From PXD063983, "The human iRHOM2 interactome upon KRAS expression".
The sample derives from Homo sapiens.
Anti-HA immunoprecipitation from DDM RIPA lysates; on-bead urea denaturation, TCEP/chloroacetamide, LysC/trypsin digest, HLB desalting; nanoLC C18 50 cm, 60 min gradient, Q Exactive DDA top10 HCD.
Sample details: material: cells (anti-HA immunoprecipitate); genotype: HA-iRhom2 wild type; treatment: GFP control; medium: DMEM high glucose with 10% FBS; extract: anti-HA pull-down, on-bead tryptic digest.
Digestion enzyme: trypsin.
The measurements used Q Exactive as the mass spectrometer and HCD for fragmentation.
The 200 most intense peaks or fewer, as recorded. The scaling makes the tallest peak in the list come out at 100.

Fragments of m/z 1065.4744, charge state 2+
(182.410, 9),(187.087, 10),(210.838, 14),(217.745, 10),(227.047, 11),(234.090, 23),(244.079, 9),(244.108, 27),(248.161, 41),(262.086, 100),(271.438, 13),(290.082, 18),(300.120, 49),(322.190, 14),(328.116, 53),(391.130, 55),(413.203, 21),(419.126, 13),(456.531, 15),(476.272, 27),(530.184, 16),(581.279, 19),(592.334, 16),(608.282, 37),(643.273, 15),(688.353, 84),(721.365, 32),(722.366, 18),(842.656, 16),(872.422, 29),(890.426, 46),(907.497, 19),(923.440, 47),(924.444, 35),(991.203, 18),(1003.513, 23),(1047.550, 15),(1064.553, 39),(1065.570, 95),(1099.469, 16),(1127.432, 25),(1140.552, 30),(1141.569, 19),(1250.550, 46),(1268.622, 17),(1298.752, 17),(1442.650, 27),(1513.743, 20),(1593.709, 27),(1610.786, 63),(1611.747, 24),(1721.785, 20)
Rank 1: TC(cam)EEPASSGAHIW(ox)PDDITK
Conf.: 0.75
Neutral mass: 2128.934 Da
Annotated peaks:
234.090  a2
244.079  b2-H2O
248.161  y2
262.086  b2
290.082  int(C(cam)E)
322.190  int(AHI)
328.116  int(PDD)
391.130  b3
419.126  int(C(cam)EE)
476.272  y4
688.353  y6
872.422  y7-H2O
890.426  y7
1003.513  y8
1127.432  b11
1268.622  y11
1513.743  y14
1610.786  y15